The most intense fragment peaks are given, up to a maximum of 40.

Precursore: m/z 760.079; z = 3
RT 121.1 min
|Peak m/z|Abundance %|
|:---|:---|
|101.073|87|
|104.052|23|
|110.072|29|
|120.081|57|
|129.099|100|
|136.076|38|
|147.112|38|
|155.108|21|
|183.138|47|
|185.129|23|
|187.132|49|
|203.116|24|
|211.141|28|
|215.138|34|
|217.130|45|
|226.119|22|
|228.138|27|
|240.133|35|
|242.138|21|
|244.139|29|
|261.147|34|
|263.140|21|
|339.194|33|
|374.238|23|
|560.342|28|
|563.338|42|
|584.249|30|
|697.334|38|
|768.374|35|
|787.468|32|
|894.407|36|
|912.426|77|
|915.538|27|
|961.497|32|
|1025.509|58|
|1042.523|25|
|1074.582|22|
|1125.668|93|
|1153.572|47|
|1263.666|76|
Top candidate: MISDHIASGIQPLQNLSVLNK (almost certain)
Elemental formula: C99H168N28O31S
Explained intensity: 44%
Bond coverage: 11 of 20
Taxon: Gallus gallus
Observed mass: 2277.215 Da
Residues the ladder does not order: M1-H5, S8-G9, P12-L13, N15-L16, S17-V18, L19-N20
Fragment matches: y10 1125.668, b9 912.426, b10 1025.509, b11 1153.572, y10^2 563.338, b6 697.334, y1 147.112, b9-18 894.407, b7 768.374, y7 787.468, b5 584.249, H immonium 110.072, y5 560.342, y8 915.538, y3 374.238, M immonium 104.052, int(IA) 185.129, int(QP) 226.119

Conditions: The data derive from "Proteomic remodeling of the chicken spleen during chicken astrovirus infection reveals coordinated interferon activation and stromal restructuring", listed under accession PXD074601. The origin of the sample is Gallus gallus. Spleen homogenized in SDS buffer, FASP digestion with trypsin/LysC after TCEP reduction and MMTS alkylation; nanoAcquity UPLC RP-18 160 min gradient, Q Exactive, data-dependent top-12 MS/MS, label-free quantification. Experimental condition: strain: specific-pathogen-free White Leghorn; material: spleen; time: 4 days post-infection. Protease used: trypsin. MS/MS acquired on Q Exactive.